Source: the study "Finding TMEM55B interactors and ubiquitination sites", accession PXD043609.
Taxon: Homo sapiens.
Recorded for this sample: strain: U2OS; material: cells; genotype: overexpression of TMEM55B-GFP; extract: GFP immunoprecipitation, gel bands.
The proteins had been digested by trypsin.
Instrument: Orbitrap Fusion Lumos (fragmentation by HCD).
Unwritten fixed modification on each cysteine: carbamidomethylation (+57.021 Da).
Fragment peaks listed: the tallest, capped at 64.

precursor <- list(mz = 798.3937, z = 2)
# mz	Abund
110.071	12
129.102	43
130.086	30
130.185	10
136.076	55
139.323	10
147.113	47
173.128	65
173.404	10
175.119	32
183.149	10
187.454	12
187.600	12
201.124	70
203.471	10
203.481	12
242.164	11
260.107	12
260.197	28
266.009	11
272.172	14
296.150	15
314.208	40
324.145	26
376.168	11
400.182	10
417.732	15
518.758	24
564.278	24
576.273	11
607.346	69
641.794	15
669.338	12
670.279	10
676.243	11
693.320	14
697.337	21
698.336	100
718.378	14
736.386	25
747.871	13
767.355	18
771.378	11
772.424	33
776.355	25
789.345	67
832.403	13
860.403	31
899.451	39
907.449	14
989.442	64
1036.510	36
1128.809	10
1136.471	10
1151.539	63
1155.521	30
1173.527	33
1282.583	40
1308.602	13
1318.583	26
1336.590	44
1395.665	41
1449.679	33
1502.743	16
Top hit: TVLMDHYEPSYIK (almost certain, 99%)
Modifications: none; Elemental formula: C73H110N16O22S; Cleavages seen: 11 of 12; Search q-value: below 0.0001; Species: Homo sapiens
Identified fragments: y1 +K = 147.113, y2 +I = 260.197, y5 +PSY = 607.346, y6 +E = 736.386, y7 +Y = 899.451, y8 +H = 1036.510, y8 2+ = 518.758, y9 +D = 1151.539, y9 2+ = 576.273, y10 +M = 1282.583, y10 2+ = 641.794, y11 +L = 1395.665, y11 2+ = 698.336, y12 2+ +V = 747.871, b2 +TV = 201.124, b3 +L = 314.208, b6 +MDH = 697.337, b7 +Y = 860.403, b8 +E = 989.442, b10 +PS = 1173.527, b11 +Y = 1336.590, b12 +I = 1449.679, y1-H2O = 129.102, y1-NH3 = 130.086, y6-H2O = 718.378, b10-H2O = 1155.521, b11-H2O = 1318.583, a2 = 173.128, a6 = 669.338, a7 = 832.403, a11 = 1308.602, immonium H = 110.071, immonium Y = 136.076